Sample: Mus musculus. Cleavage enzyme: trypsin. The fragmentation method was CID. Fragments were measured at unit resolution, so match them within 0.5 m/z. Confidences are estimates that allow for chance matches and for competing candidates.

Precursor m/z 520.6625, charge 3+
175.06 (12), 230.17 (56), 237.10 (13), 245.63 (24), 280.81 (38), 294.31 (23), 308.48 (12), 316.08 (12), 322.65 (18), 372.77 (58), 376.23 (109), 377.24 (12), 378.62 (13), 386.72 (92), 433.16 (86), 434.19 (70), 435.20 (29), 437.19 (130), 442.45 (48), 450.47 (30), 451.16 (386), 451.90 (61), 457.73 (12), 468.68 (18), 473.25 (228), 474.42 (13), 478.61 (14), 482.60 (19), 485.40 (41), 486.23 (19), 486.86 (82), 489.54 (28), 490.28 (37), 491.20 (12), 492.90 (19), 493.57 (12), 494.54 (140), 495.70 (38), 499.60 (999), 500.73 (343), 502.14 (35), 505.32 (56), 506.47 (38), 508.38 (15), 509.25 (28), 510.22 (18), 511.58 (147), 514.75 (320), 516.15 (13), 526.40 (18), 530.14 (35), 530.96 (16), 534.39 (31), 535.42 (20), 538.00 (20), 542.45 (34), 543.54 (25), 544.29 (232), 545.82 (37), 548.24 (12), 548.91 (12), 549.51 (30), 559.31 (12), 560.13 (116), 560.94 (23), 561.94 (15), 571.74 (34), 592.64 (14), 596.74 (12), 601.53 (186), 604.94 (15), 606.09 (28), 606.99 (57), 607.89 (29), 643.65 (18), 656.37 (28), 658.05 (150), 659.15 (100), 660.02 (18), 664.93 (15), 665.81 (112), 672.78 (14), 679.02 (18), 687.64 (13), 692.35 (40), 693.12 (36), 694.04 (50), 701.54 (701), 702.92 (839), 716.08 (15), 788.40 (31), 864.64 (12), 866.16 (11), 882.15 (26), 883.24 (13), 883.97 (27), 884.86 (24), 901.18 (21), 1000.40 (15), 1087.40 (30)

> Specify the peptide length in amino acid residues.
8 residues.

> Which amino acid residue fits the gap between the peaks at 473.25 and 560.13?
The step is 86.88; serine (S) has residue mass 87.03 and matches it.

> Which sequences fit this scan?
{"(tmt)-K(tmt)GQEVSPK(tmt)": "99%"}

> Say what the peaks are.
y1 376.23
y1 iso1 377.24
b3++ 386.72
b4++ 451.16
y2 473.25
y2 iso1 474.42
y7++ 486.86
precursor-H2O+++ 514.75
b6++ 544.29
y3 560.13
y3 iso1 560.94
y5 788.40
b6 1087.40